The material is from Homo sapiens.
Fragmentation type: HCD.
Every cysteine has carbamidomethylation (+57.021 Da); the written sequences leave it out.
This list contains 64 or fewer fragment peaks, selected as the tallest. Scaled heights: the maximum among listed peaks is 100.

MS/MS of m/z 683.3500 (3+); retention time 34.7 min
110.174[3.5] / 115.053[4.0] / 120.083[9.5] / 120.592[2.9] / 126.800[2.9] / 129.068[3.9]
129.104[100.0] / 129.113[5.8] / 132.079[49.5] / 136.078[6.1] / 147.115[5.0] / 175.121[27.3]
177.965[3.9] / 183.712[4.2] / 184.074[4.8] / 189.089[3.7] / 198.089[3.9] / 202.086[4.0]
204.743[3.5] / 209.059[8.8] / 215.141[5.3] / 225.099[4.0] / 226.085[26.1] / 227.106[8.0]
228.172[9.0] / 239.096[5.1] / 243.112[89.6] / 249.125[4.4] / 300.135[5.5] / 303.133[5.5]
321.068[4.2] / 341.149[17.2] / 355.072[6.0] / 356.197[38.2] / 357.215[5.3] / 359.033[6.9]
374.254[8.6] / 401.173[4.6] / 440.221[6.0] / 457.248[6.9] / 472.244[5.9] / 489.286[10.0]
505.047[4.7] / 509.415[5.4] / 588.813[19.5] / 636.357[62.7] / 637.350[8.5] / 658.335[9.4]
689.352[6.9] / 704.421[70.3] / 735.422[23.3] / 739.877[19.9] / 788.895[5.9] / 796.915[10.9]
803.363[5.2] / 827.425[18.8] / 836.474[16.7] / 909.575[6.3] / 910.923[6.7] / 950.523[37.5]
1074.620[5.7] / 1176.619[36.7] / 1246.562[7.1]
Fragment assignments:
175.121 y1 +R
374.254 y3 +AK
489.286 y4 +D
636.357 y5 +F
735.422 y6 +V
836.474 y7 +T
950.523 y8 +N
115.053 b1 +(carb)-A
637.350 b6-H2O
120.083 F immonium
Top hit: (carb)-AKNQVAMNPTNTVFDAKR (high)
Molecular formula: C86H142N28O28S
Theoretical neutral mass: 2047.0269 Da
Mass error: +0.6 ppm
Protein match: Heat shock cognate 71 kDa protein (HSPA8, P11142)
Protein's organism: Homo sapiens
Order not shown by the fragments: K2-T10, A16-K17